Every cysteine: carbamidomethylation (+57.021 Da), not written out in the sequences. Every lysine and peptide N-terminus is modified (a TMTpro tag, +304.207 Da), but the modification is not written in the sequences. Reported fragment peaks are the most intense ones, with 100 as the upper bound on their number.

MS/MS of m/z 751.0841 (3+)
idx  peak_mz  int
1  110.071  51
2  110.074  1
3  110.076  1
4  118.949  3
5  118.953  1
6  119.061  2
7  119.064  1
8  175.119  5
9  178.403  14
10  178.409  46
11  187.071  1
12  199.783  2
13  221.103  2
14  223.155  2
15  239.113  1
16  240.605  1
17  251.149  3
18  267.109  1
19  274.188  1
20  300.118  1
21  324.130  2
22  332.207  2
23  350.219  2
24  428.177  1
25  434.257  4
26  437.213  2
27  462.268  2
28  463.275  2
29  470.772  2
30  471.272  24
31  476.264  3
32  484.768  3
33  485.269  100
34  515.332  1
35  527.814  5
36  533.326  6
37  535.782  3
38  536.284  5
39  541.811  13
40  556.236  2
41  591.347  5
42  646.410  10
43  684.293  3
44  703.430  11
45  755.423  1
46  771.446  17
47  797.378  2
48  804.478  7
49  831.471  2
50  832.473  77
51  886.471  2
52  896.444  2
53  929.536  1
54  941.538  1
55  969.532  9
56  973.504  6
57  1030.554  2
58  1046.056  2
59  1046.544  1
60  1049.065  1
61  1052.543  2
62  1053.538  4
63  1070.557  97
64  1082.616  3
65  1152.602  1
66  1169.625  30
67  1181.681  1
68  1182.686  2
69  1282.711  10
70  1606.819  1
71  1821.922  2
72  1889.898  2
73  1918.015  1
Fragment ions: y1 +R = 175.12; y2 +V = 274.19; y4 +QI = 515.33; y6 +QQ = 771.45; y7 +D = 886.47; y8 +S = 973.50; y9 +P = 1070.56; y9^2+ = 535.78; y10 +V = 1169.63; y11 +I = 1282.71; b1 +E = 434.26; b2 +V = 533.33; b3 +L = 646.41; b4 +G = 703.43; b5 +E = 832.47; b6 +H = 969.53; b6^2+ = 485.27; b7 +I = 1082.62; b7^2+ = 541.81; b8 +V = 1181.68; b8^2+ = 591.35; y9-H2O = 1052.54; y9-NH3 = 1053.54; y10-NH3 = 1152.60; b6-H2O^2+ = 476.26; b16-NH3^2+ = 1030.55; a5 = 804.48; a6 = 941.54; internal GE = 187.07; internal HI-CO = 223.16; internal EH-CO = 239.11; internal HI = 251.15; internal EH = 267.11; internal PSD = 300.12; internal GEH = 324.13; internal HIV = 350.22; internal PSDQ = 428.18; internal LGEH = 437.21; internal PSDQQ = 556.24; internal PSDQQQ = 684.29; imm(H) = 110.07; b8 M+1 = 1182.69
Proposed sequence: EVLGEHIVPSDQQQIVR [almost certain, 99%]
PTMs: only the fixed ones
Molecular formula: C92[13C]7H164N26[15N]2O31
Calculated mass: 2250.2293 Da
Share of listed intensity explained: 78%
Backbone bonds with an ion: 14 of 16
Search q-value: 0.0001
Taxon: Homo sapiens
Neutral mass: 2250.230 Da
Order not shown by the fragments: Q14-I15

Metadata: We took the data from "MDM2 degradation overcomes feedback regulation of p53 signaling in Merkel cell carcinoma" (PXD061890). Sampled organism(s): Homo sapiens. Digestion protease: trypsin. Instrument used: Orbitrap Fusion Lumos. Fragmentation used: HCD.